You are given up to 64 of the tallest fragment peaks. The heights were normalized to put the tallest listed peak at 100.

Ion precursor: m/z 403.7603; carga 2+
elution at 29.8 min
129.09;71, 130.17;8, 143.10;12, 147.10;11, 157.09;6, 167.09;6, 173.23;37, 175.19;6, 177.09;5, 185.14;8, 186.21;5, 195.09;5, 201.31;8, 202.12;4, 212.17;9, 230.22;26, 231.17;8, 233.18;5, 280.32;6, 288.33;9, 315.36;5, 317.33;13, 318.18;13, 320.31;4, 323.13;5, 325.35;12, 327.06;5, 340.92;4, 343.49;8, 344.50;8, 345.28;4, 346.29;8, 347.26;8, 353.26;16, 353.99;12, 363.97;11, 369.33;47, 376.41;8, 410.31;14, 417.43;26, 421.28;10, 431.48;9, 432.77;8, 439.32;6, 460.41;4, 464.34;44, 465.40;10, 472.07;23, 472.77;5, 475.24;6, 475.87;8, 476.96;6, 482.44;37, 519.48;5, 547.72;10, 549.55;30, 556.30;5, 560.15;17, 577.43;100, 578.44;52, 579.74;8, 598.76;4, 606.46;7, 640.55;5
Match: TKIFGLK (very high)
Molecular formula: C39H67N9O9 | Precursor error: -0.2 ppm | Share of listed intensity explained: 35% | Stretches of unproven order: G5-L6
Ions assigned: 577.43 y(5); 129.09 y(1)-H2O; 464.34 y(4); 230.22 b(2); 353.26 y(6)^2; 317.33 y(3); 325.35 b(3)-H2O; 147.10 y(1); 465.40 y(4) 13C; 212.17 b(2)-H2O; 315.36 a(3)

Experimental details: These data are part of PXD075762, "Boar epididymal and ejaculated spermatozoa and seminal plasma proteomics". Taxon: Sus scrofa domesticus. Sample details: strain: Pietrain; material: ejaculated spermatozoa; health: mature fertile; fraction: gel band 16; extract: SDS extraction, SDS-PAGE in-gel tryptic digest. Protease used: trypsin. Instrument: LTQ Orbitrap Velos; fragmentation: CID. Fragments were measured at unit resolution, so match them within 0.5 m/z.